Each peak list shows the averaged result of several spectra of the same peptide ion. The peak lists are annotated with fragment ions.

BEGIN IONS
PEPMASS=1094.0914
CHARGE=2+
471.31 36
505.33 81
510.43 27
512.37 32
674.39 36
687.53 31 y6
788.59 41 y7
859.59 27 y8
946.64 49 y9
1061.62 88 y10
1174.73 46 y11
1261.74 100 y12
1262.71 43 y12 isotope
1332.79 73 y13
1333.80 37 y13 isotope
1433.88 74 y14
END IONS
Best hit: ILVLDEATASIDSATDAILQK
Match probability: 0.90
Other possibilities: nothing close
Mods: none
Formula: C95H163N23O35
Monoisotopic mass: 2186.1682 Da
Residues whose order the peaks leave open: I1-A7, D16-K21

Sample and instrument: Origin (species): Zea mays. Peptides were fragmented with HCD. Fragments were measured at unit resolution, so match them within 0.5 m/z.